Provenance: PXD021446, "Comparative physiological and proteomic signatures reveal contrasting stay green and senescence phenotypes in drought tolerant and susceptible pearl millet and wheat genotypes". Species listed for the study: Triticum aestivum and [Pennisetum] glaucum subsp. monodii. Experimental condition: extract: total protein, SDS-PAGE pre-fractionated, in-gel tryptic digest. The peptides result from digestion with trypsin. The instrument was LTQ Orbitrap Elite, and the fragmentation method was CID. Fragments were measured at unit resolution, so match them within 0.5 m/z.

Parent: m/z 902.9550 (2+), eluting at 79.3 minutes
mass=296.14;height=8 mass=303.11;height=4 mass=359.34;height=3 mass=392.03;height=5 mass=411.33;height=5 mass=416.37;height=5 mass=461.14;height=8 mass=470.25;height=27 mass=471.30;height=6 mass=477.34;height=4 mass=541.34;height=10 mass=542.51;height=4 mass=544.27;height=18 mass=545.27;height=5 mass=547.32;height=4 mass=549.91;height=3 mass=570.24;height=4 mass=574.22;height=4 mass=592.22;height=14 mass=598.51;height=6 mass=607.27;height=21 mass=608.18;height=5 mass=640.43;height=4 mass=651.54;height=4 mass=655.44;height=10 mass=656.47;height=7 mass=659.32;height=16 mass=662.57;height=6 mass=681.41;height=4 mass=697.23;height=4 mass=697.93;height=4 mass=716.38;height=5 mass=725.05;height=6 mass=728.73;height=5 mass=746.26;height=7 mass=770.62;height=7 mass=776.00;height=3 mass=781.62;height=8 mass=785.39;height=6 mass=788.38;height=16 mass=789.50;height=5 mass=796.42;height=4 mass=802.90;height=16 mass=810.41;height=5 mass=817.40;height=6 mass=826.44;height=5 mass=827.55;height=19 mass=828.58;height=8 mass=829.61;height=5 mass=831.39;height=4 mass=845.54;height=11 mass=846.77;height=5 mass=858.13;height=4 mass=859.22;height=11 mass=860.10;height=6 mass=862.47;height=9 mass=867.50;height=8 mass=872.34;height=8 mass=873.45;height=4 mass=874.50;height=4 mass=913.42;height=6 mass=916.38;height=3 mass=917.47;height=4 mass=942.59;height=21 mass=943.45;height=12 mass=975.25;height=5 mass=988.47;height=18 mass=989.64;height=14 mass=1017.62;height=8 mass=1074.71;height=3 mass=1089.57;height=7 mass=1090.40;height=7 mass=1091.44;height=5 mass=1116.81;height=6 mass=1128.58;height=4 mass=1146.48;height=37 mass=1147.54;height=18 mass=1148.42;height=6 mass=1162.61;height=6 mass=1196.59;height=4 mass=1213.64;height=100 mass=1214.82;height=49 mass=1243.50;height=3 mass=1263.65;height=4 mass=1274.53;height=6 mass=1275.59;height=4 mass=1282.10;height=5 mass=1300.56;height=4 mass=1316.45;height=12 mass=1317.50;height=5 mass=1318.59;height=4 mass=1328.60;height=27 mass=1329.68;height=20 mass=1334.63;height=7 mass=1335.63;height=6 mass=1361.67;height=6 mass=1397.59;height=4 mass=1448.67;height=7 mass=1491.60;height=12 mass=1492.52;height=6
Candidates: {"ISIYDPQVTEDQIQR": "almost certain, 99%"}
Formula: C78H125N21O28 | Precursor error: -2.7 ppm | Bond coverage: 11 of 14 | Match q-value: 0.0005 | Observed mass: 1803.895 Da | Order not fixed by the main ion series: I1-S2, P6-Q7, Q14-R15
Peak identities:
y10: 1213.64
y10 isotope: 1214.82
b10: 1146.48
y11: 1328.60
y10++: 607.27
y11 isotope: 1329.68
y4: 544.27
y8: 988.47
b10 isotope: 1147.54
y6: 788.38
y5: 659.32
y13++: 802.90
y8 isotope: 989.64
b5: 592.22
y12: 1491.60
b3-H2O: 296.14
y7-NH3: 872.34
b9: 1017.62
a12: 1361.67
y12 isotope: 1492.52
b7: 817.40
y4 isotope: 545.27
y3: 416.37
y6 isotope: 789.50
y7-NH3 isotope: 873.45
b4: 477.34
b10-H2O: 1128.58
y2: 303.11
b5-H2O: 574.22
y10-NH3: 1196.59
b8: 916.38
b11-H2O: 1243.50